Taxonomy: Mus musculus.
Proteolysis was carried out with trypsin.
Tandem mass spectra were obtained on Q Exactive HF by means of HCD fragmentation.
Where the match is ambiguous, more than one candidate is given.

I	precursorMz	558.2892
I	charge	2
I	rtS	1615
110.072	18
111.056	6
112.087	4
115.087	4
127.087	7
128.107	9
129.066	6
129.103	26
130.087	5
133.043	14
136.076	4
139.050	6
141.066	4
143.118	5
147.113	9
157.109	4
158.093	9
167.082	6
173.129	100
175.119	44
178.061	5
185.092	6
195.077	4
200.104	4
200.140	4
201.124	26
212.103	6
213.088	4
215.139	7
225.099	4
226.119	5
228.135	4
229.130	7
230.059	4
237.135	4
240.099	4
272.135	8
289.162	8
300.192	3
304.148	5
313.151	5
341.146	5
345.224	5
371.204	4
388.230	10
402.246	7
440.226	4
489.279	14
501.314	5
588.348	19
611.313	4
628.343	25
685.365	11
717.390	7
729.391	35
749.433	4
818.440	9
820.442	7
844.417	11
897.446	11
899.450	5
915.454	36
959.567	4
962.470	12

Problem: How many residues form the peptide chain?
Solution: 10 residues in total.

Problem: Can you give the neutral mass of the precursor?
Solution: Taking the proton mass 1.00728 off the m/z and then multiplying by 2 gives 1114.564 Da.

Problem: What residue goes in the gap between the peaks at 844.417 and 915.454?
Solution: The gap equals 71.037 and corresponds to alanine (A), which has a residue mass of 71.037.

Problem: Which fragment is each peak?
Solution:
| m/z | ion |
|---|---|
| 175.119 | y1 +R |
| 402.246 | y3 +NL |
| 628.343 | y5 +PE |
| 729.391 | y6 +T |
| 844.417 | y7 +D |
| 915.454 | y8 +A |
| 201.124 | b2 +TV |
| 157.109 | y1-H2O |
| 158.093 | y1-NH3 |
| 611.313 | y5-NH3 |
| 897.446 | y8-H2O |
| 173.129 | a2 |
| 200.140 | internal NL-CO |
| 228.135 | internal NL |
| 341.146 | internal PEN |
| 112.087 | immonium R-NH3 |

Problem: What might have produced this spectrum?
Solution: TVADTPENLR (firm)

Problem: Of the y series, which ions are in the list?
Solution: y1, y3, y5, y6, y7 and y8.

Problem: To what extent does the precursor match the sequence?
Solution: Referenced to the computed m/z of 558.2882, the error is +1.8 ppm.